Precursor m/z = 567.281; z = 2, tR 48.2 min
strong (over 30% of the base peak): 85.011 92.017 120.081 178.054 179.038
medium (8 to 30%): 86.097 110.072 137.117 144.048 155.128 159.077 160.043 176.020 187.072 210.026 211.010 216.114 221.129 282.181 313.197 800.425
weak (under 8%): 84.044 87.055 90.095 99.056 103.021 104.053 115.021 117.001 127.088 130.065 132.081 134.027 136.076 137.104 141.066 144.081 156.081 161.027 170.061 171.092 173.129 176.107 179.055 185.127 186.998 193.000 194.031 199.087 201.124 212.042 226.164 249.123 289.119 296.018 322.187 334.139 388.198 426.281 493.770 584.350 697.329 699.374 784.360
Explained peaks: 155.128 y(1), 226.164 y(2), 313.197 y(3), 426.281 y(4), 584.350 y(6), 699.374 y(7), 800.425 y(8), 187.072 b(2), 334.139 b(3), 137.117 y(1)-H2O, 159.077 a(2), 86.097 Imm-L/I, 120.081 Imm-F
Assignment: DAFTDSAISAK(+8) [good]
Modified residues: a heavy SILAC label on K11
Calculated monoisotopic mass: 1132.5492 Da
Intensity explained: 27%

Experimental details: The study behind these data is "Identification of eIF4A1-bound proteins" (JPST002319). The sample material stems from Homo sapiens. Sample conditions: strain: HEK293; material: cells; extract: streptavidin pulldown; silac mix: light naive cells vs heavy SBP-tagged eIF4A1-expressing cells. Peptides were produced with trypsin as the protease. Acquisition instrument: Q Exactive.